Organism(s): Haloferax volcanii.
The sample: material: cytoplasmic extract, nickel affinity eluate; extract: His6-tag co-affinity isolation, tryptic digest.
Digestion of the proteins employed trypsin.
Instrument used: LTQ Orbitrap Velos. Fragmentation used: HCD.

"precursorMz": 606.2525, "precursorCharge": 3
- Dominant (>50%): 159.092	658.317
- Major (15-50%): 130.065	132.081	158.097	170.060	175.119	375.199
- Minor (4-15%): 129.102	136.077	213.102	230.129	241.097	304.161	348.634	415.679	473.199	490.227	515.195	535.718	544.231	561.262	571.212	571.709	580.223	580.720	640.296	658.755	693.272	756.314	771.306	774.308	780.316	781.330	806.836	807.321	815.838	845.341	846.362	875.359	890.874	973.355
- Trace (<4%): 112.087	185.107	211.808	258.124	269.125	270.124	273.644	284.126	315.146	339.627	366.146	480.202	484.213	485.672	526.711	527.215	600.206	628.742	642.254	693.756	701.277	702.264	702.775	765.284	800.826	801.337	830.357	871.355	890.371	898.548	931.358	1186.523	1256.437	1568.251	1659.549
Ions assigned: 159.092 [immonium W], 658.317 [y6], 175.119 [y1], 375.199 [y3], 544.231 [y5-NH3], 230.129 [a2], 490.227 [y4], 473.199 [y4-NH3], 756.314 [y7-NH3], 815.838 [y16 2+], 780.316 [y15 2+], 806.836 [y16-H2O 2+], 304.161 [y2], 136.077 [immonium Y], 561.262 [y5], 658.755 [y12 2+], 693.272 [y13-H2O 2+], 807.321 [y16-NH3 2+], 640.296 [y6-H2O], 771.306 [y15-H2O 2+], 284.126 [internal DPA], 830.357 [y8], 258.124 [b2], 112.087 [immonium R-NH3], 693.756 [y13-NH3 2+], 702.264 [y13 2+], 315.146 [b3]
Shortlist:
1. WAGVSGYVEGDPADAER plus a calcium ion in place of two protons (+37.947 Da), site not determined: good